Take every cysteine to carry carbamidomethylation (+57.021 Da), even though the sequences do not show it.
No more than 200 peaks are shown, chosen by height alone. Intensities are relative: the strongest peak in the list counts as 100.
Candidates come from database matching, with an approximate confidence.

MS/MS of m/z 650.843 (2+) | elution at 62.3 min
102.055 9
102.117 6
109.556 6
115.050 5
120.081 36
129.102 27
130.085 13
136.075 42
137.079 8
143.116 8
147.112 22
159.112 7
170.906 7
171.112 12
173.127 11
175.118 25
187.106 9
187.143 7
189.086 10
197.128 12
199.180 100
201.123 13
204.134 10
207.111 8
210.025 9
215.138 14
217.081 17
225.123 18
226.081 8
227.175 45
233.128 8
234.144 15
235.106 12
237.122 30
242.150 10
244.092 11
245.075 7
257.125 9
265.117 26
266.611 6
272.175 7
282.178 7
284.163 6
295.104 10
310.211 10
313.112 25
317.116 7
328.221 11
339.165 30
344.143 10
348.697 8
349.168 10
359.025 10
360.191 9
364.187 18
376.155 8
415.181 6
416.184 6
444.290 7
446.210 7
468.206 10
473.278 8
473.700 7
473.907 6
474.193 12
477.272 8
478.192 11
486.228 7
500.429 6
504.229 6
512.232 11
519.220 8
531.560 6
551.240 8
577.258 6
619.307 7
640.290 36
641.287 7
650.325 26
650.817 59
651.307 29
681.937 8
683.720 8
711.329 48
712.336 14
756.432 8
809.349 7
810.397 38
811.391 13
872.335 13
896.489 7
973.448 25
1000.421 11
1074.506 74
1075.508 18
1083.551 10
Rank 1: LITYVAGAYDSK (confidence 0.99)
Mods: none; Monoisotopic mass: 1299.6711 Da; Bonds covered: 9 of 11; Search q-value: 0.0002
Peak labels:
129.10 y1-H2O
130.09 y1-NH3
136.08 Y immonium
137.08 Y immonium+i
147.11 y1
199.18 a2
227.18 b2
234.14 y2
310.21 b3-H2O
328.22 b3
349.17 y3
364.19 internal TYV
473.28 b4-H2O
477.27 internal ITYV
512.23 y4
640.29 y6
711.33 y7
712.34 y7+i
810.40 y8
973.45 y9
1074.51 y10
1075.51 y10+i

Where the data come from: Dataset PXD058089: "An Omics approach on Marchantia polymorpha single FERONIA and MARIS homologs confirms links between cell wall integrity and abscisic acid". Organism(s): Marchantia polymorpha. Recorded for this sample: run type: fraction series; material: thallus with rhizoids; pooled conditions: Tak-1, Tak-2, Mpfer-1, Mpmri-1; extract: strong cation exchange fractionation; fraction: SCX fraction 6. Digestion: trypsin. How were the spectra acquired? On Q Exactive Plus, using HCD.